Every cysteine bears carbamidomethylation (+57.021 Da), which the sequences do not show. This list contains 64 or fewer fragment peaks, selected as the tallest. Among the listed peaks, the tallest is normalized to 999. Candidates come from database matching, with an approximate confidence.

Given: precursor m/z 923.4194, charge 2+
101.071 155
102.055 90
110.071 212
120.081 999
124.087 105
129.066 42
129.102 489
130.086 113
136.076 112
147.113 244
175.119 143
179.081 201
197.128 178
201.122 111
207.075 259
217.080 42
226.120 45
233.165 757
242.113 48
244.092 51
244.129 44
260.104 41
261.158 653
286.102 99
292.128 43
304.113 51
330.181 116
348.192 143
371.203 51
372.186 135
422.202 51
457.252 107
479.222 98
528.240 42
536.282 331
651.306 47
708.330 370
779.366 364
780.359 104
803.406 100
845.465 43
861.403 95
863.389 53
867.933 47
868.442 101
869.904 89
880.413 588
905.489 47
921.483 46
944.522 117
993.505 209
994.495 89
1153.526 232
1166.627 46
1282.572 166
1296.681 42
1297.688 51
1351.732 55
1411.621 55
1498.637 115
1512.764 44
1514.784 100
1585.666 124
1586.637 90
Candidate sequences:
#1 FLSSEECITAGDFQNK, probability 0.99
Mods: only the fixed ones; Molecular formula: C79H120N20O29S; Explained intensity: 70%; Bond coverage: 13 of 15
Explained peaks:
101.071 155 imm Q
102.055 90 imm E
110.071 212 unknown
120.081 999 imm F
124.087 105 unknown
129.066 42 int AG
129.102 489 y1-H2O+
130.086 113 y1-NH3+
136.076 112 unknown
147.113 244 y1+
175.119 143 unknown
179.081 201 unknown
197.128 178 unknown
201.122 111 int LS
207.075 259 unknown
217.080 42 int SE
226.120 45 unknown
233.165 757 a2+
242.113 48 unknown
244.092 51 int AGD
244.129 44 y2-NH3+
260.104 41 unknown
261.158 653 b2+
286.102 99 int SSE-H2O
292.128 43 unknown
304.113 51 int SSE
330.181 116 b3-H2O+
348.192 143 b3+
371.203 51 y3-H2O+
372.186 135 y3-NH3+
422.202 51 unknown
457.252 107 unknown
479.222 98 unknown
528.240 42 unknown
536.282 331 y4+
651.306 47 y5+
708.330 370 y6+
779.366 364 y7+
780.359 104 unknown
803.406 100 unknown
845.465 43 unknown
861.403 95 unknown
863.389 53 y8-NH3+
867.933 47 unknown
868.442 101 unknown
869.904 89 unknown
880.413 588 y8+
905.489 47 unknown
921.483 46 unknown
944.522 117 unknown
993.505 209 y9+
994.495 89 unknown
1153.526 232 y10+
1166.627 46 unknown
1282.572 166 y11+
1296.681 42 unknown
1297.688 51 unknown
1351.732 55 unknown
1411.621 55 y12+
1498.637 115 y13+
1512.764 44 unknown
1514.784 100 unknown
1585.666 124 b14+
1586.637 90 unknown

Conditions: Organism: Homo sapiens. The sample: run type: fraction series; strain: MHCC97H; material: cells; health: hepatocellular carcinoma; method: Q Exactive, data-dependent LC-MS/MS. MS2 fragmentation method: HCD.